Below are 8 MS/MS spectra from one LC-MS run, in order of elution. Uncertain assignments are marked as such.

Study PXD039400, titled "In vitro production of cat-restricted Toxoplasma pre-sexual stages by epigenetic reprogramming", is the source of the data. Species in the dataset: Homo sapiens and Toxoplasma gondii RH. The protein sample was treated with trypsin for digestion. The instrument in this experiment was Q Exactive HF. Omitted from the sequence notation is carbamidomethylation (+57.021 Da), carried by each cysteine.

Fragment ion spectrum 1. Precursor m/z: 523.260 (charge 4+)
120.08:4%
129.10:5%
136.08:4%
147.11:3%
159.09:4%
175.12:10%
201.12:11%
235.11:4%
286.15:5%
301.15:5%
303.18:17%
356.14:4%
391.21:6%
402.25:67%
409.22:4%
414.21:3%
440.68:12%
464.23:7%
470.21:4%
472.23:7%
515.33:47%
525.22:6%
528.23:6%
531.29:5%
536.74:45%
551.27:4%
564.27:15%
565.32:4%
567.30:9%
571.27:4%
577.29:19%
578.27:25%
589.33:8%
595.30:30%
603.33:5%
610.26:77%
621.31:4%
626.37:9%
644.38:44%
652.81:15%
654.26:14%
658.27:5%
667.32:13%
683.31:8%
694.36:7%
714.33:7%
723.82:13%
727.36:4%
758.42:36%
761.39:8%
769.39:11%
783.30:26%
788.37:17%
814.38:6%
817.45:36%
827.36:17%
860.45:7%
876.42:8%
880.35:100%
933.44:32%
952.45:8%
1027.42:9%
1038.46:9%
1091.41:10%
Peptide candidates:
1. KGDWGNREEM(ox)INELVQR (confidence 99%)
Assignments:
610.26	b10^2+
402.25	y3
515.33	y4
536.74	b9^2+
644.38	y5
758.42	y6
303.18	y2
723.82	b12^2+
175.12	y1
626.37	y5-H2O
472.23	b8^2+
528.23	b9-NH3^2+
286.15	y2-NH3
301.15	b3
159.09	W immonium

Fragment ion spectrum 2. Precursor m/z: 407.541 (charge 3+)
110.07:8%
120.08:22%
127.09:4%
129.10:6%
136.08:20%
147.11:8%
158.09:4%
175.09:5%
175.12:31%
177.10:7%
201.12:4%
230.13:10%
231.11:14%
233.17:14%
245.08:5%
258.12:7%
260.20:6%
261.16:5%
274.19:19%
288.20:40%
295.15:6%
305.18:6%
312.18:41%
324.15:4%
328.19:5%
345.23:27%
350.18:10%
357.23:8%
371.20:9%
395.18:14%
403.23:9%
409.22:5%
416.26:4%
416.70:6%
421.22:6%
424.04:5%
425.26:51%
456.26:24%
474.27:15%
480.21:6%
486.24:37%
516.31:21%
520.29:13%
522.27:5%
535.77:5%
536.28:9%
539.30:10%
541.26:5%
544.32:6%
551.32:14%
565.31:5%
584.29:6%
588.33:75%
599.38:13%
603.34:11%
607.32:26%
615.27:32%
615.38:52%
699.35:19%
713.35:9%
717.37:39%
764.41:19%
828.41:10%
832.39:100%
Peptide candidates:
1. QFLDEYIHR (confidence 99%)
Assignments:
832.39	y6
588.33	y4
425.26	y3
312.18	y2
717.37	y5
486.24	b4-H2O
615.27	b5-H2O
175.12	y1
120.08	F immonium
136.08	Y immonium
699.35	y5-H2O
233.17	int(FL-CO)
350.18	y5-H2O^2+
110.07	H immonium
258.12	b2-H2O
295.15	y2-NH3
416.70	y6^2+
261.16	int(FL)
245.08	int(DE)
158.09	y1-NH3

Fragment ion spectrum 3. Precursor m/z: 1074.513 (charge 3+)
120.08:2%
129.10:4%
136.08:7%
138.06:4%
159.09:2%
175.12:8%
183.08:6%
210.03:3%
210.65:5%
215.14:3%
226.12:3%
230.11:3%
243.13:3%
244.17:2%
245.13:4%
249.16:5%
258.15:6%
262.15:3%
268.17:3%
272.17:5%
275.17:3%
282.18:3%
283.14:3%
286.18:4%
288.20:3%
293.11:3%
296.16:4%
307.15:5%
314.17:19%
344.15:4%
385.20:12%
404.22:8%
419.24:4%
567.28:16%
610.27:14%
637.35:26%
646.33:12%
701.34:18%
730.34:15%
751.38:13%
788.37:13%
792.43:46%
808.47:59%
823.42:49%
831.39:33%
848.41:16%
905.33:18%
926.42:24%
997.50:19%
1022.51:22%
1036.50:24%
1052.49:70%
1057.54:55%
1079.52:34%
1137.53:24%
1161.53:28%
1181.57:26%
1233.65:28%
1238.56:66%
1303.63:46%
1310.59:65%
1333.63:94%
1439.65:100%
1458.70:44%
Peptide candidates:
1. (ac)-SALAGPLRPPCATEGEDGPSSGLQTYYEQK (confidence 90%)
Assignments:
1333.63	y24-NH3^2+
808.47	b8
1303.63	y11
831.39	y6
1233.65	b12
314.17	b3
567.28	y4
730.34	y5
385.20	b4
404.22	y3
136.08	Y immonium
258.15	y2-NH3
183.08	b2-H2O
129.10	y1-H2O
286.18	a3
296.16	b3-H2O
268.17	int(GPL)
275.17	y2
226.12	int(AGP)

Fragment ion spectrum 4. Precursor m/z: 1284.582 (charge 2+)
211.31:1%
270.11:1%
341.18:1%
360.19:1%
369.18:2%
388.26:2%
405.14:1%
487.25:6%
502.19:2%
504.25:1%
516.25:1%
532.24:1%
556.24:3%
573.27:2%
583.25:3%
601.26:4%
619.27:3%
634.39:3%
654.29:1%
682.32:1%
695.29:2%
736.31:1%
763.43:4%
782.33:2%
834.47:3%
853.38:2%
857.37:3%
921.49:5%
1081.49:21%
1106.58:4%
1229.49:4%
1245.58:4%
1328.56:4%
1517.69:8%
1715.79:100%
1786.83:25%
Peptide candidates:
1. SYDGPVYAPTGSEYCSAEFVGALK (confidence 90%)
Assignments:
1715.79	y16
1786.83	y17
1517.69	y14
921.49	y9
601.26	b6-H2O
763.43	y7
834.47	y8
619.27	b6
634.39	y6
853.38	b8
388.26	y4
782.33	b7
502.19	b5-H2O
369.18	int(DGPV)
405.14	b4-H2O
360.19	int(PVY)
270.11	int(DGP)

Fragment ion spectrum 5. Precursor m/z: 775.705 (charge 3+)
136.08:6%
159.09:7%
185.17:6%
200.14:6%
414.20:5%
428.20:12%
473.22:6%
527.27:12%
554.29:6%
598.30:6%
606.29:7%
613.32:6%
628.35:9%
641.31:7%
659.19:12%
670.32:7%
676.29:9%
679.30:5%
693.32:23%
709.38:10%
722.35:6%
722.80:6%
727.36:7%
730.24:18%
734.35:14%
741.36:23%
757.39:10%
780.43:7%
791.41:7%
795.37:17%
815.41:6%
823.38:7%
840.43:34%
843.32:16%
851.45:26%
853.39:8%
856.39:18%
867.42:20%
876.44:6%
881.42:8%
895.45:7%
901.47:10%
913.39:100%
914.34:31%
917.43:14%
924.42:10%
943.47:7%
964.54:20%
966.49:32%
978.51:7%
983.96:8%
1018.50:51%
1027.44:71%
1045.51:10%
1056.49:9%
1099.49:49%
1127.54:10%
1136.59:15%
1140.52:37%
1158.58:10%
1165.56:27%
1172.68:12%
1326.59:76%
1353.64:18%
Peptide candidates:
1. LVEAPCAVVASEWGYSAQMEK (confidence 90%)
Assignments:
913.39	y8
1099.49	y9
840.43	b8
741.36	b7
693.32	y6
856.39	y7
428.20	int(PCAV)
527.27	int(PCAVV)
676.29	y6-NH3
159.09	W immonium
606.29	y5
670.32	b6
136.08	Y immonium
598.30	int(PCAVVA)
185.17	a2

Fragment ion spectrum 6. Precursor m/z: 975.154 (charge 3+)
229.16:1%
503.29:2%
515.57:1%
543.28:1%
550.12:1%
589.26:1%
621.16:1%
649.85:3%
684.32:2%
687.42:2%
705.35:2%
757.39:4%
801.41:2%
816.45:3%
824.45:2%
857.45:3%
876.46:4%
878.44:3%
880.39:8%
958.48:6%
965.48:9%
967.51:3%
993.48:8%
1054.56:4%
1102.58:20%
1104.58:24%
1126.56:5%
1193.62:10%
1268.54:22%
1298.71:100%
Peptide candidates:
1. LM(ox)GHFMFLCDPFIPVQSAEALSAVAR (confidence 45%)
2. LMGHFM(ox)FLCDPFIPVQSAEALSAVAR (confidence 45%)
The peaks do not settle the modification site.
Assignments, taking the likeliest candidate:
1298.71	y13
1268.54	b10
1102.58	y11
965.48	a8
993.48	b8
880.39	b7
816.45	y8
649.85	y13^2+
687.42	y7
503.29	y5
543.28	y11-NH3^2+

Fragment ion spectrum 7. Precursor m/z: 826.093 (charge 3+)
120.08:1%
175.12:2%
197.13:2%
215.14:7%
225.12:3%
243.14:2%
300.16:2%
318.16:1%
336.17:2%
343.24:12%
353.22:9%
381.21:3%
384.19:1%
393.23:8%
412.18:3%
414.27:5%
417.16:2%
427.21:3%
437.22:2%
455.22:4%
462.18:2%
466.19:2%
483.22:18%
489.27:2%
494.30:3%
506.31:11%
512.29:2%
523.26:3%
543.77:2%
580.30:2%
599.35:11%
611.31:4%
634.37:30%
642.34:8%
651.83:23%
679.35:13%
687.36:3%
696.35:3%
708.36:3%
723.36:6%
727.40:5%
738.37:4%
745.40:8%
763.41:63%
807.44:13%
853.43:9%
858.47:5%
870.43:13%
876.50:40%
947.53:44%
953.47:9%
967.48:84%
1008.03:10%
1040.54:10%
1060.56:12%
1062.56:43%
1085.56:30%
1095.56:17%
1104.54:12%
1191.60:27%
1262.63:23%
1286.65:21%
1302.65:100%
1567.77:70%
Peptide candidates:
1. ELGVLM(ox)LHGFTAEDALEQLFAR (confidence 99%)
Assignments:
1567.77	y14
763.41	y6
947.53	y8
1062.56	y9
876.50	y7
634.37	y5
1191.60	y10
1262.63	y11
1095.56	b10-H2O
506.31	y4
393.23	y3
745.40	y6-H2O
215.14	a2
381.21	b4-H2O
494.30	b5-H2O
225.12	b2-H2O
523.26	y9-NH3^2+
175.12	y1
243.14	b2
300.16	b3
417.16	int(TAED)
120.08	F immonium
Looks chimeric with: GPNWIVEDFLPTHPFFVNMGR, charge 3, m/z 825.08; its peaks: y6 723.36, y7 870.43, y8 967.48, y9 1104.54, y11 1302.65

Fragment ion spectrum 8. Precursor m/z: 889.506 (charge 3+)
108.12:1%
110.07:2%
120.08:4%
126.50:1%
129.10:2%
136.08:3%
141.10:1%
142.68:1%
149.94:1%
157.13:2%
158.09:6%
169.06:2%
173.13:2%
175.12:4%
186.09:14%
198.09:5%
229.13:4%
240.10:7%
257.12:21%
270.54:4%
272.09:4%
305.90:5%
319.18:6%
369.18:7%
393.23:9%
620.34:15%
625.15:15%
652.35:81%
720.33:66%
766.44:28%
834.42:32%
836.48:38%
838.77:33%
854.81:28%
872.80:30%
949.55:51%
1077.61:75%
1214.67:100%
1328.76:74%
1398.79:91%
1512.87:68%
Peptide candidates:
1. NAAIEETSLLLLALHQLALPVHSGR (confidence 90%)
Assignments:
1214.67	y11
1398.79	y13
652.35	y6
1077.61	y10
949.55	y9
836.48	y8
257.12	b3
186.09	b2
240.10	b3-NH3
158.09	a2
319.18	y3
229.13	a3
175.12	y1
110.07	H immonium
169.06	b2-NH3